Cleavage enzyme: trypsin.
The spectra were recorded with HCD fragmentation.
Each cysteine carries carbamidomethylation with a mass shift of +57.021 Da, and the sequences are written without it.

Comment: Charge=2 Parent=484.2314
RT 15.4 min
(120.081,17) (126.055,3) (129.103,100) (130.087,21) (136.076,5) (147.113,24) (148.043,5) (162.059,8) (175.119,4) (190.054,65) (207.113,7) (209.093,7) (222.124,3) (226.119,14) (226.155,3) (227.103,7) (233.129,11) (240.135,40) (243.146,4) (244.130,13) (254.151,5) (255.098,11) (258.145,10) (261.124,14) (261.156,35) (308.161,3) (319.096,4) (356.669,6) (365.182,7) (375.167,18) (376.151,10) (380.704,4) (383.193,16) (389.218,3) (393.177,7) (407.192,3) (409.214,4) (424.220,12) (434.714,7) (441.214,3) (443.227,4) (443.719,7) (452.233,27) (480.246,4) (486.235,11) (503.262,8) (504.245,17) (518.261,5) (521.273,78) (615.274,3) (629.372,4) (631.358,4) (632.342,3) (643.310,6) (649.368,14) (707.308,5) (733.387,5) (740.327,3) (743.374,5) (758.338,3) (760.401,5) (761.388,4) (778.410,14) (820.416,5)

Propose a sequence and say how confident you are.
[+42.0106]-M[+15.9949]EKPYNK
Match probability: 99%
Other contenders: none in contention

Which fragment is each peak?
129.10 = y(1)-18, 130.09 = y(1)-17, 136.08 = immonium Y, 147.11 = y(1), 162.06 = a(1), 190.05 = b(1), 226.16 = int KP, 233.13 = int PY-28, 240.14 = int EK-18, 243.15 = y(2)-18, 244.13 = y(2)-17, 255.10 = b(2)-64, 258.15 = int EK, 261.12 = int PY, 261.16 = y(2), 319.10 = b(2), 375.17 = int PYN, 380.70 = y(6)-18^2+, 383.19 = b(3)-64, 389.22 = int KPY, 407.19 = y(3)-17, 424.22 = y(3), 452.23 = precursor-64^2+, 480.25 = b(4)-64, 503.26 = y(4)-18, 504.25 = y(4)-17, 518.26 = int EKPY, 521.27 = y(4), 632.34 = y(5)-17, 643.31 = b(5)-64, 649.37 = y(5), 707.31 = b(5), 760.40 = y(6)-18, 761.39 = y(6)-17, 778.41 = y(6)

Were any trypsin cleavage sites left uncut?
The peptide contains none.

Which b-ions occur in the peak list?
b1, b2 and b5.

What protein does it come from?
Transcription elongation factor A protein-like 3 (TCEAL3, Q969E4), residues 1 to 7; number of other genes with the same peptide: 1.

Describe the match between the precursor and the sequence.
We calculate m/z 484.2313, so the error is +0.2 ppm.